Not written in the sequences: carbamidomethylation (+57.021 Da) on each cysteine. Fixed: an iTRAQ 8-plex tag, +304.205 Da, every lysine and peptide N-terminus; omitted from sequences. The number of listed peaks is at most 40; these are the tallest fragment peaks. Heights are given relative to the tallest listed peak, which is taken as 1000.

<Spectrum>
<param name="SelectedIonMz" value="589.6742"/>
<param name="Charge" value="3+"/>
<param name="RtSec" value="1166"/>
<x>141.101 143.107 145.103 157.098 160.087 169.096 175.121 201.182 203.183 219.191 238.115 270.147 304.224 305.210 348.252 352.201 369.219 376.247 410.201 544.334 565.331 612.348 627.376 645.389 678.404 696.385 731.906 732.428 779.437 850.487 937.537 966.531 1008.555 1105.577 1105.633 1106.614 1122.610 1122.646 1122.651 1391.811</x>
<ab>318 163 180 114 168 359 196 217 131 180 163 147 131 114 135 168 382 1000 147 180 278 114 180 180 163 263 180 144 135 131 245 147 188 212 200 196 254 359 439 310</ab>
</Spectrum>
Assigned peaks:
175.121	y1+ +R
369.219	y3+ +PP
1122.646	y11+
612.348	y12++ +T
696.385	y14++ +PA
376.247	b1+ +A
544.334	b3+ +PA
645.389	b4+ +T
352.201	y3-NH3+
565.331	y5-NH3+
678.404	y6-NH3+
850.487	y8-NH3+
937.537	y9-NH3+
1008.555	y10-NH3+
1105.633	y11-NH3+
627.376	b4-H2O+
348.252	a1+
141.101	internal PA-CO
169.096	internal PA
305.210	cleaved tag
Suggested sequence: APATPASATLGRPPR, 0.90
Share of listed intensity explained: 58%
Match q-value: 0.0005
Neutral mass: 1766.001 Da
Order taken from the database: P2-A3, P5-R12

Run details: Organism: Felis catus. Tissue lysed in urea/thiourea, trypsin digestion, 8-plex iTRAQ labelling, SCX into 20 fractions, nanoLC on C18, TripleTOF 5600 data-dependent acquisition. Sample details: time: 7 days post-infection. The proteins were cleaved with trypsin. Data acquired on TripleTOF 5600.